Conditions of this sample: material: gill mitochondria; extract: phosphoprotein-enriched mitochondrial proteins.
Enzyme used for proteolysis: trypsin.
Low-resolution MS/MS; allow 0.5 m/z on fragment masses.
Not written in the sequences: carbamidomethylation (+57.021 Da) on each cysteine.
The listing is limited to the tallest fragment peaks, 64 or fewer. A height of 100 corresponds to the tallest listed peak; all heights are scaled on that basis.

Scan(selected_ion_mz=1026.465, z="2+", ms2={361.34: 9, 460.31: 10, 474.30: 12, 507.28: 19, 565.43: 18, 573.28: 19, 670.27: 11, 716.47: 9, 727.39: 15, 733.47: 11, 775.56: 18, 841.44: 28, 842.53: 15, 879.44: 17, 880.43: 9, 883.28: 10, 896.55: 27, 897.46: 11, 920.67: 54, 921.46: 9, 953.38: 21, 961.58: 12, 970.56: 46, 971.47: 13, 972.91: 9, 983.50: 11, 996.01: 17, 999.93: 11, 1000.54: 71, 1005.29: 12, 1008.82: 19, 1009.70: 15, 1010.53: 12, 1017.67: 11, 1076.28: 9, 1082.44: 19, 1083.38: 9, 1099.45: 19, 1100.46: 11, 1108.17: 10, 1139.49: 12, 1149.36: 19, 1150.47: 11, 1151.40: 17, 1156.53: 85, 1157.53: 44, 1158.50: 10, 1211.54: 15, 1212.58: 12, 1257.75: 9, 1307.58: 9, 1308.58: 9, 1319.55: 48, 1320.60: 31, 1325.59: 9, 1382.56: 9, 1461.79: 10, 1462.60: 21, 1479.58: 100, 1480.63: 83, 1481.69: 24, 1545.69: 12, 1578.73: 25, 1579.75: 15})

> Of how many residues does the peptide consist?
A total of 18 residues.

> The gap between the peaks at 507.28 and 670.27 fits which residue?
Measured gap 162.99 versus residue mass 163.06: a match to tyrosine (Y).

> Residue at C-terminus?
Lysine, K.

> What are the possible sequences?
VINFVCYGEENGYSAMAK (99%)

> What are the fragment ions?
474.30: b4; 507.28: y5; 573.28: b5; 670.27: y6; 716.47: b6-NH3; 727.39: y7; 733.47: b6; 841.44: y8; 842.53: y8 iso1; 879.44: b7-NH3; 880.43: b7-NH3 iso1; 896.55: b7; 897.46: b7 iso1; 920.67: y16²⁺; 953.38: b8; 970.56: y9; 971.47: y9 iso1; 1017.67: precursor-H2O²⁺; 1082.44: b9; 1083.38: b9 iso1; 1099.45: y10; 1100.46: y10 iso1; 1139.49: y11-NH3; 1156.53: y11; 1157.53: y11 iso1; 1211.54: b10; 1212.58: b10 iso1; 1307.58: b11-H2O; 1308.58: b11-NH3; 1319.55: y12; 1320.60: y12 iso1; 1325.59: b11; 1382.56: b12; 1462.60: y13-NH3; 1479.58: y13; 1480.63: y13 iso1; 1545.69: b13; 1578.73: y14; 1579.75: y14 iso1

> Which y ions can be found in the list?
y5, y6, y7, y8, y9, y10, y11, y12, y13, y14 and y16.